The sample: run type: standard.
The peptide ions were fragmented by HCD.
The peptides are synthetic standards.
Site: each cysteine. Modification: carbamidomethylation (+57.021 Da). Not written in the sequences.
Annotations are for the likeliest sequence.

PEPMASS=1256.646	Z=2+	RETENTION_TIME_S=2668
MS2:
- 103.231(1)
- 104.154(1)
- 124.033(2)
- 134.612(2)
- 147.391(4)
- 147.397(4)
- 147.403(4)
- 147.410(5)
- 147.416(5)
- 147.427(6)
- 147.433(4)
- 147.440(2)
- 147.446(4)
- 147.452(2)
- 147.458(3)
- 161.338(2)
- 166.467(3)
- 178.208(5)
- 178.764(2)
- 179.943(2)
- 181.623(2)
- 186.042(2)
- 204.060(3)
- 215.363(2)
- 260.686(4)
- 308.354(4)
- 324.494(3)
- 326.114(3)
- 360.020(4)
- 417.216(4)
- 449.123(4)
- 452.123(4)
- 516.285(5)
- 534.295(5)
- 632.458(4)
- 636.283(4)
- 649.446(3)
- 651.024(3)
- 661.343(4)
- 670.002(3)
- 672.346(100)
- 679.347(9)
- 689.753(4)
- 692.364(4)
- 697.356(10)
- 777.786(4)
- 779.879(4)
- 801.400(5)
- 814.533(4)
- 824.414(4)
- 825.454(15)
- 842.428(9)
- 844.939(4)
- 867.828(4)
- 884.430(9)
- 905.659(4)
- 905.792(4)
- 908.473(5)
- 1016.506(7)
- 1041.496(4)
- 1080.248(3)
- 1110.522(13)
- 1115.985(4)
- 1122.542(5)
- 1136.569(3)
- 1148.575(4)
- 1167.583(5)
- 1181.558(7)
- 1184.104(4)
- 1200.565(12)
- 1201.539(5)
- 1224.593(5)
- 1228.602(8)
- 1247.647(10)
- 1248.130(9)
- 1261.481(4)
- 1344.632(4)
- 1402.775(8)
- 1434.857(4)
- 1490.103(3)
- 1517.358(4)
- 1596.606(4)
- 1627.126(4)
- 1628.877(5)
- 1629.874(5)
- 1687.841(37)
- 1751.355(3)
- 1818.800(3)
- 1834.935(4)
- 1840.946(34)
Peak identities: 672.346 = y(6)+, 884.430 = y(8)+, 1110.522 = y(10)+, 1181.558 = y(11)+, 1687.841 = y(16)+, 908.473 = y(17)++, 534.295 = b(5)+, 697.356 = b(6)+, 825.454 = b(7)+, 1402.775 = b(13)+, 1628.877 = b(15)+, 1840.946 = b(17)+, 516.285 = b(5)-H2O+, 679.347 = b(6)-H2O+, 1247.647 = prec-H2O++, 1248.130 = prec-NH3++, 1629.874 = b(15)+ isotope
Candidate: VSFSLYKPPIQAAPEPDPGNWAK
Reliability: 0.90
Next best: none
Modifications: none; Chemical formula: C118H174N28O33; Share of listed intensity explained: 51%; Bond coverage: 7 of 22; Precursor neutral mass: 2511.277 Da; Order not shown by the fragments: V1-L5, P8-A12, P14-E15, P16-D17, P18-K23